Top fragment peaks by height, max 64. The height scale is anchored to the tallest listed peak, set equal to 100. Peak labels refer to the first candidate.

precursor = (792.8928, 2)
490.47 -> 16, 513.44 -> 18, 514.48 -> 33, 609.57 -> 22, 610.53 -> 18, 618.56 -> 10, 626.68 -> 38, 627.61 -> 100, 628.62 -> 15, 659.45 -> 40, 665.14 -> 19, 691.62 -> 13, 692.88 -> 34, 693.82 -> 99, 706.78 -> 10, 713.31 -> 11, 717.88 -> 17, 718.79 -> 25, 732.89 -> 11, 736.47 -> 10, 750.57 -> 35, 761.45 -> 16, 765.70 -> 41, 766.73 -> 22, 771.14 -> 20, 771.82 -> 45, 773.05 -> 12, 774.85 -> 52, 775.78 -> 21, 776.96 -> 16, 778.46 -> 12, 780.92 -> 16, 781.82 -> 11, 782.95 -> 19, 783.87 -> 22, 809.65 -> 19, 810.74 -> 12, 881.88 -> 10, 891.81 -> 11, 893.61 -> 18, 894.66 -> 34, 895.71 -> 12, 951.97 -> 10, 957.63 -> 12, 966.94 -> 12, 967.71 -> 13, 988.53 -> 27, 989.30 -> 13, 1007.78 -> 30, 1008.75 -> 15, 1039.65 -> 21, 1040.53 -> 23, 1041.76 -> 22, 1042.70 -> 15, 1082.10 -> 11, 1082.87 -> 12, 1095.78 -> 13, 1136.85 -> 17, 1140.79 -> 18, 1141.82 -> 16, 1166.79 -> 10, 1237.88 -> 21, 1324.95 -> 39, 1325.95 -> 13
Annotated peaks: 490.47 y4 | 618.56 y5 +Q | 765.70 y6 +F | 894.66 y7 +E | 1007.78 y8 +L | 1136.85 y9 +E | 1237.88 y10 +T | 1324.95 y11 +S | 691.62 b6 | 967.71 b8 +EF | 1095.78 b9 +Q | 1166.79 b10 +A | 766.73 y6 isotope | 895.71 y7 isotope | 1008.75 y8 isotope | 1325.95 y11 isotope
Top candidate: M[Oxidation]ISTELEFQAMLR (99%)
Elemental formula: C68H113N17O22S2 | Calculated monoisotopic mass: 1583.7688 Da | Precursor mass error: +1.4 ppm | Explained intensity: 22% | Bond coverage: 9 of 12 | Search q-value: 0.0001 | Order taken from the database: M1-I2, M11-R13

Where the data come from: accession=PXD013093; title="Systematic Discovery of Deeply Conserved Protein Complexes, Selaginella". Sample species: Selaginella moellendorffii. Conditions of this sample: run type: fraction series; material: green tissue; extract: native protein extract, size exclusion chromatography; fraction: SEC fraction 26. The proteins were cleaved with trypsin. Spectrometer: Orbitrap Fusion Lumos. MS2 resolution: low (0.5 m/z tolerance).